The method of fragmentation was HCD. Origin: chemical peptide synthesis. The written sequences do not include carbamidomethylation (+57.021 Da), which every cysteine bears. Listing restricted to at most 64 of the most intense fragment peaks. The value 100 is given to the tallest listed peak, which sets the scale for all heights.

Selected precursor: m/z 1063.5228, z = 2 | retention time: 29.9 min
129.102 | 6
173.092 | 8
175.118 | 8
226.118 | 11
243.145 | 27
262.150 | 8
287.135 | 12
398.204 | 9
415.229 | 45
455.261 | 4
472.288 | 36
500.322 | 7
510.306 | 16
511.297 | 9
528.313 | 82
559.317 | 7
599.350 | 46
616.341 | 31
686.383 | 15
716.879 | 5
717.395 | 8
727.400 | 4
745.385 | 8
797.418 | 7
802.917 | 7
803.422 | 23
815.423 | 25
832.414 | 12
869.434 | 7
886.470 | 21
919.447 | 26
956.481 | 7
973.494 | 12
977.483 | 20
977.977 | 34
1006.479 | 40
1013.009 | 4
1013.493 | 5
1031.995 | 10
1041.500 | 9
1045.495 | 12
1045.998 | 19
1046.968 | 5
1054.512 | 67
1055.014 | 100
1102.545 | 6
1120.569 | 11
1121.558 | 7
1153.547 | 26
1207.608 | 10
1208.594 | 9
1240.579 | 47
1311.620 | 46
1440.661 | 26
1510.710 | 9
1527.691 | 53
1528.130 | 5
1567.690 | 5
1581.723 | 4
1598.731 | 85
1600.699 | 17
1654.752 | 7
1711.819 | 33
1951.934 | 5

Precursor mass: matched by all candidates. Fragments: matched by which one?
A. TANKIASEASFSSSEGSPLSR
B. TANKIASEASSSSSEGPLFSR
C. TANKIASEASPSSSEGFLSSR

(A)

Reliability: secure, 99%
Ion assignments:
175.118 y(1) +R
262.150 y(2) +S
472.288 y(4) +PL
559.317 y(5) +S
616.341 y(6) +G
745.385 y(7) +E
832.414 y(8) +S
919.447 y(9) +S
1006.479 y(10) +S
1153.547 y(11) +F
1240.579 y(12) +S
1311.620 y(13) +A
1440.661 y(14) +E
1527.691 y(15) +S
1598.731 y(16) +A
1711.819 y(17) +I
977.483 y(19)^2 +NK
173.092 b(2) +TA
287.135 b(3) +N
415.229 b(4) +K
528.313 b(5) +I
599.350 b(6) +A
686.383 b(7) +S
815.423 b(8) +E
886.470 b(9) +A
973.494 b(10) +S
1120.569 b(11) +F
1510.710 b(15)
1654.752 b(17) +GS
1951.934 b(20) +PLS
455.261 y(4)-17
398.204 b(4)-17
510.306 b(5)-18
797.418 b(8)-18
869.434 b(9)-17
1102.545 b(11)-18
500.322 a(5)
1054.512 prec-18^2
1055.014 prec-17^2
243.145 internal NK
977.977 y(19)^2 isotope